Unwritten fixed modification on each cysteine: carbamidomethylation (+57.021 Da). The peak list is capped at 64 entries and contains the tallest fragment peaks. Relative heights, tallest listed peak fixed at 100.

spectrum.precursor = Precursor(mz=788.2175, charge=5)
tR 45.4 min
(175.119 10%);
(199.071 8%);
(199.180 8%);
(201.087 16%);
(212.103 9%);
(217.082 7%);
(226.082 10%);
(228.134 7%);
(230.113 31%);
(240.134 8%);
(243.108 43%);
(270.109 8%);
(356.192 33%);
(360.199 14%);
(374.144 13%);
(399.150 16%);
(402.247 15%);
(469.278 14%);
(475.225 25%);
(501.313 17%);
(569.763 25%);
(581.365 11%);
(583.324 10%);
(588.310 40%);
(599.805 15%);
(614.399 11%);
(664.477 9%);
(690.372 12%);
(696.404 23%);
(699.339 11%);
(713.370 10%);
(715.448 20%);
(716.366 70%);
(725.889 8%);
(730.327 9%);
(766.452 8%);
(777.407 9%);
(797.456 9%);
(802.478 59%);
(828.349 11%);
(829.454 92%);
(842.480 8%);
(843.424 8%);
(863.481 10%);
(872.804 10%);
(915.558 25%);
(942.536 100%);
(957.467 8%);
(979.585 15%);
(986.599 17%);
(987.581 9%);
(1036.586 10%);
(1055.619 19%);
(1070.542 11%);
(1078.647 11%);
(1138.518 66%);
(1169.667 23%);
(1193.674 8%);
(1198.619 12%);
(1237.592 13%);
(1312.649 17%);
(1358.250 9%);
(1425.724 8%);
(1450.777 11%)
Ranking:
1. ESAEVIEKPPIYVLPEHILLGCVIVPNVYDCKN[+0.9840]K (35%)
2. ESAEVIEKPPIYVLPEHILLGCVIVPN[+0.9840]VYDCKNK (5%)
What each peak is (best match): y6 = 828.349; y9 = 1138.518; y9^2 = 569.763; y10 = 1237.592; b2 = 217.082; y12-H2O^2 = 716.366; b2-H2O = 199.071; b3-H2O = 270.109; b4-H2O = 399.150

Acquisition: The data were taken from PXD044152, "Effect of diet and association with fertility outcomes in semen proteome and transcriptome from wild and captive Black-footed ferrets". Organism(s): Mustela nigripes. Semen from wild and captive black-footed ferrets kept on different diets (wild prairie dog diet, control horsemeat diet, vitamin E supplemented diet, carcass diet) was profiled by proteomics and transcriptomics to explore links between diet, captivity and fertility. For proteomics, semen from animals of the same diet group was pooled because protein amounts were small. Conditions of this sample: material: semen (pooled by diet group); method: C18 nanoLC 60 min, Orbitrap Exploris 480, data-dependent acquisition. Proteolysis: trypsin.